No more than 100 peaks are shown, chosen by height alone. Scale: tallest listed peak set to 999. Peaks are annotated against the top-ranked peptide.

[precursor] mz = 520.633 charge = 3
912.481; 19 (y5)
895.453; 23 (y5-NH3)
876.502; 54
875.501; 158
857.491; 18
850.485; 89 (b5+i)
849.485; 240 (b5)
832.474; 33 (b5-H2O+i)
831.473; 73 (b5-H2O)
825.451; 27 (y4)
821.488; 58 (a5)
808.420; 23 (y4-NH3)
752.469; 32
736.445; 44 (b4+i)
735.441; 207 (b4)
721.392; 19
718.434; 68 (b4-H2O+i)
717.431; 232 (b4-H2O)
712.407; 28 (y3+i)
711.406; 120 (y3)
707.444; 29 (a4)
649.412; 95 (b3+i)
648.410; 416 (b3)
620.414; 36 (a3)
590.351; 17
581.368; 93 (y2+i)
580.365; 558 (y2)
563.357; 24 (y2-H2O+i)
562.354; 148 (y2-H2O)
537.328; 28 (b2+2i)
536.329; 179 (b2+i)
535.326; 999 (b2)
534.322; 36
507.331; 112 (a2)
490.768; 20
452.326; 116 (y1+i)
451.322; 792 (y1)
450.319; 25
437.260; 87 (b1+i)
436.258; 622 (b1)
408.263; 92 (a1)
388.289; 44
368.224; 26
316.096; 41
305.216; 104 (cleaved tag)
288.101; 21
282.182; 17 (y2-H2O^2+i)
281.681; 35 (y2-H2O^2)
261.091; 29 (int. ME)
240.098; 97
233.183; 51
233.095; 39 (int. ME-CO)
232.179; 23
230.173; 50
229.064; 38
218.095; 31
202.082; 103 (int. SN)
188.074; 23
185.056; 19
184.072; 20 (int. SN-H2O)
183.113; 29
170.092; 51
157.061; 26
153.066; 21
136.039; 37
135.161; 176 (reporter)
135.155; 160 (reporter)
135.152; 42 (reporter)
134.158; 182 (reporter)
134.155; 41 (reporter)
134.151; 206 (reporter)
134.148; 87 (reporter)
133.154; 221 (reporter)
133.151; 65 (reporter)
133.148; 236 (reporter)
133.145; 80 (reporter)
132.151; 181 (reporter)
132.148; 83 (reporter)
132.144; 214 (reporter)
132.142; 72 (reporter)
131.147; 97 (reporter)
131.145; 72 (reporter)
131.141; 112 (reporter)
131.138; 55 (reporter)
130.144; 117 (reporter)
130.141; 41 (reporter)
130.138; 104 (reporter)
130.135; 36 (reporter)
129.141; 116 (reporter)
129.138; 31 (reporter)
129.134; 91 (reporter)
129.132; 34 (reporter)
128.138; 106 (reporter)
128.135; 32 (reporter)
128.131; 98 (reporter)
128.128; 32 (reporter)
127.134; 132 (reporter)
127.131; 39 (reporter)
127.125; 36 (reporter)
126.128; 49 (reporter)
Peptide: [TMTpro]-MVLSNMEK[TMTpro] - very strong, 99%
Molecular formula: C55[13C]14H120N12[15N]4O19S2; Backbone bonds with an ion: 7 of 7; Organism: Homo sapiens; Precursor neutral mass: 1558.877 Da

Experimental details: Biological source: Homo sapiens. The sample: material: cells. Enzymatic digestion was performed using trypsin. MS/MS fragmentation: HCD.